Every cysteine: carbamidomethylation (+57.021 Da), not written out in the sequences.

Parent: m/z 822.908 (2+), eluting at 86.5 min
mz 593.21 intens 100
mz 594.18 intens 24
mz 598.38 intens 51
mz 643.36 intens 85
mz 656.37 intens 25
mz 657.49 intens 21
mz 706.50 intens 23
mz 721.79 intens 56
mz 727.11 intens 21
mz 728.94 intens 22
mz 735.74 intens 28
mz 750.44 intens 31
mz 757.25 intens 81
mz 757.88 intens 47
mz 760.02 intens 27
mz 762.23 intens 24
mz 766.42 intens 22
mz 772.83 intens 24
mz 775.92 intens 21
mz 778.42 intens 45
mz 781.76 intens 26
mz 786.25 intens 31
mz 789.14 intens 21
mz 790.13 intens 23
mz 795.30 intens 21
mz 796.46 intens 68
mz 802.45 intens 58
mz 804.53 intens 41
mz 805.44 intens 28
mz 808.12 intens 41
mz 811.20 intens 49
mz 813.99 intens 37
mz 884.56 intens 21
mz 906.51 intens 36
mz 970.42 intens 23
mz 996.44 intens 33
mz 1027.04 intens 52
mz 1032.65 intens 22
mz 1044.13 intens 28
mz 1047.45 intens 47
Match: DIPPPEGDPEGPLQAL (55%)
Peak assignments:
mz 593.21 intens 100 = ?
mz 594.18 intens 24 = ?
mz 598.38 intens 51 = y6+
mz 643.36 intens 85 = ?
mz 656.37 intens 25 = ?
mz 657.49 intens 21 = ?
mz 706.50 intens 23 = b7+
mz 721.79 intens 56 = ?
mz 727.11 intens 21 = ?
mz 728.94 intens 22 = ?
mz 735.74 intens 28 = ?
mz 750.44 intens 31 = ?
mz 757.25 intens 81 = ?
mz 757.88 intens 47 = ?
mz 760.02 intens 27 = ?
mz 762.23 intens 24 = ?
mz 766.42 intens 22 = ?
mz 772.83 intens 24 = ?
mz 775.92 intens 21 = ?
mz 778.42 intens 45 = ?
mz 781.76 intens 26 = ?
mz 786.25 intens 31 = ?
mz 789.14 intens 21 = ?
mz 790.13 intens 23 = ?
mz 795.30 intens 21 = ?
mz 796.46 intens 68 = ?
mz 802.45 intens 58 = ?
mz 804.53 intens 41 = ?
mz 805.44 intens 28 = ?
mz 808.12 intens 41 = ?
mz 811.20 intens 49 = ?
mz 813.99 intens 37 = p-H2O++
mz 884.56 intens 21 = ?
mz 906.51 intens 36 = ?
mz 970.42 intens 23 = ?
mz 996.44 intens 33 = y10+
mz 1027.04 intens 52 = ?
mz 1032.65 intens 22 = ?
mz 1044.13 intens 28 = ?
mz 1047.45 intens 47 = b10+

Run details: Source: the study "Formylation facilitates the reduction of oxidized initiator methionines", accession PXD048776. The specimen is from Escherichia coli. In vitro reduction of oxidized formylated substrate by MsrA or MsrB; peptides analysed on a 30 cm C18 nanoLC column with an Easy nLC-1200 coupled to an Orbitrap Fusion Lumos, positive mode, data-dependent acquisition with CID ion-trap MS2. The sample: method: C18 nanoLC, Orbitrap Fusion Lumos, positive mode, DDA CID. Protease: trypsin. Fragmentation was carried out by CID. Fragment tolerance: 0.5 m/z.